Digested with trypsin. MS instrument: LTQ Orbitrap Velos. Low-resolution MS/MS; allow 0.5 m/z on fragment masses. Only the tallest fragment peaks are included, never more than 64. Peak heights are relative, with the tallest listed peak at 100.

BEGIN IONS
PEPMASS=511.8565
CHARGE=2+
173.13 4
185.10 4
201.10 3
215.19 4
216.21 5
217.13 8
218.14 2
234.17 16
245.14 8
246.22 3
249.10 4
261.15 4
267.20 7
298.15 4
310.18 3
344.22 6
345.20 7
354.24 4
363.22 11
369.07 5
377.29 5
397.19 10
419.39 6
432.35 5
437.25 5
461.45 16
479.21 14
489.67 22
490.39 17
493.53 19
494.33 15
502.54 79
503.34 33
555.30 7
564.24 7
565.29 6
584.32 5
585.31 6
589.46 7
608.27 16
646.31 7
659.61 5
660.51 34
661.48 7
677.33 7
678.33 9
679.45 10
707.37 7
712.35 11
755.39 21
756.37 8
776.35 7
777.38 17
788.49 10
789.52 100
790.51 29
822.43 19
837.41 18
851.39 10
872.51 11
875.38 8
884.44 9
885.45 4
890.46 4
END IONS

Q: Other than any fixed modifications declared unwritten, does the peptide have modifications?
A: Yes, the peptide is modified: a SILAC label on K2 and a SILAC label on K9.

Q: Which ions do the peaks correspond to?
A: 377.29 = y3 +LLK(+4), 490.39 = y4 +L, 589.46 = y5 +V, 660.51 = y6 +A, 789.52 = y7 +E, 461.45 = y8(2+) +K(+4), 234.17 = b2 +TK(+4), 363.22 = b3 +E, 646.31 = b6 +AVL, 872.51 = b8 +LL, 216.21 = b2-18, 217.13 = b2-17, 345.20 = b3-18, 502.54 = parent-18(2+), 661.48 = y6 isotope, 790.51 = y7 isotope

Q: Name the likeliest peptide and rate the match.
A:
1. TK(+4)EAVLLLK(+4): firm, 99%